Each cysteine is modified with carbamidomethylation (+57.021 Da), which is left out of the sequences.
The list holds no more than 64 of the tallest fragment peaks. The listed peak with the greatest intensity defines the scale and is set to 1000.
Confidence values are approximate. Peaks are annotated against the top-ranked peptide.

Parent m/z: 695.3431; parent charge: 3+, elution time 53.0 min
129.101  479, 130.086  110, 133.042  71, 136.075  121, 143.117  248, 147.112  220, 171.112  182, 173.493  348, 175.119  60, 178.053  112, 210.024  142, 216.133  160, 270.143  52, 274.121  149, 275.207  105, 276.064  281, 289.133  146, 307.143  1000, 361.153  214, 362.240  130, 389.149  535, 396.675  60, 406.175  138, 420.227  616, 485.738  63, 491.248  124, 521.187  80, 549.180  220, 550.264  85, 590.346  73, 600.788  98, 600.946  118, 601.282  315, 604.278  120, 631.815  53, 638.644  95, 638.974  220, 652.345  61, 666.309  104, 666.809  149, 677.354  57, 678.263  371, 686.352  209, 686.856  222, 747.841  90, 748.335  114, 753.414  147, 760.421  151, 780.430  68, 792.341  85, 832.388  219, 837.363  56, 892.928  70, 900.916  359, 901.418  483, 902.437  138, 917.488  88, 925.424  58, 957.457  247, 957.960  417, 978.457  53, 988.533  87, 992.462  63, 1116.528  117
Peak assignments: 129.10 is y1-H2O+; 130.09 is y1-NH3+; 136.08 is Imm-Y; 143.12 is a2+; 147.11 is y1+; 171.11 is b2+; 275.21 is y2+; 362.24 is y3+; 485.74 is b8++; 550.26 is b9++; 590.35 is y5+; 600.79 is b10++; 600.95 is y14+++; 638.64 is y15+++; 666.31 is b11++; 666.81 is b11++ isotope; 747.84 is b12++; 753.41 is y6+; 832.39 is y13++; 900.92 is y14++; 901.42 is y14++ isotope; 957.46 is y15++; 957.96 is y15++ isotope
ID: AVIHYRDDETMYVESKK 0.99
Precursor error: +1.5 ppm
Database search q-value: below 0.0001
Measured neutral mass: 2083.007 Da
Order not shown by the fragments: A1-V2, Y5-D8, V13-E14

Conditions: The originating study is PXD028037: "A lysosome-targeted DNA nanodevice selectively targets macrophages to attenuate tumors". organism=Mus musculus. Proteins were cut into peptides with trypsin. Instrument used: Orbitrap Fusion Lumos. Fragmentation used: HCD.